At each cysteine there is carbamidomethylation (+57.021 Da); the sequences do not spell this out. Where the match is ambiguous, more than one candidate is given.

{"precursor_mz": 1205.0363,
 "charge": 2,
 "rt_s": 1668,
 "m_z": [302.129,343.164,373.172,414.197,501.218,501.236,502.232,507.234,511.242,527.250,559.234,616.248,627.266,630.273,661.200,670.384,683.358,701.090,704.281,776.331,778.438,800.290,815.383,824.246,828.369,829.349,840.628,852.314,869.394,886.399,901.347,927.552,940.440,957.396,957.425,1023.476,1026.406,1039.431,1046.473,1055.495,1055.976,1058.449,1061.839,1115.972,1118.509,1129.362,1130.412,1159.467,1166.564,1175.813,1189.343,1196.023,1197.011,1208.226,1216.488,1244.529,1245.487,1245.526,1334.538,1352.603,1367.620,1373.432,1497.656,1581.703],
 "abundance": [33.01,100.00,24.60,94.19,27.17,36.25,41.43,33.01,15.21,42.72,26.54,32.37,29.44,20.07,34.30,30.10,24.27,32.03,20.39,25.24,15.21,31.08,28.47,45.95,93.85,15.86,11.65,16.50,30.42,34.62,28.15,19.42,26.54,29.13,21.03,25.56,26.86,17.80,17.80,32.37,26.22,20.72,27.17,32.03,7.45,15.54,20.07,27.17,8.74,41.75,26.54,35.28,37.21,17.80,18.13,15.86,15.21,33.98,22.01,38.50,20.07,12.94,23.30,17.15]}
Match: AAEAAPPTQEAQGETEPTEQAPDA
Estimated confidence: 0.90
Mods: none | Molecular formula: C99H153N27O43 | Precursor mass error: -1.5 ppm | Intensity explained: 28% | Bond coverage: 11 of 23 | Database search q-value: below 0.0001 | Precursor neutral mass: 2408.058 Da | Peptide ends: one end was not made by the enzyme
What each peak is: 302.13 = y3 | 343.16 = b4 | 373.17 = y4 | 414.20 = b5 | 501.24 = y5 | 511.24 = b6 | 630.27 = y6 | 828.37 = y8 | 957.43 = y9 | 1058.45 = y10 | 1196.02 = p-H2O++ | 1244.53 = y12 | 1581.70 = b16

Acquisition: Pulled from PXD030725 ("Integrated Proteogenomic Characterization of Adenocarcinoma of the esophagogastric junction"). The sample was sourced from Homo sapiens. Digestion protease: trypsin. Analysis was carried out on autoflex.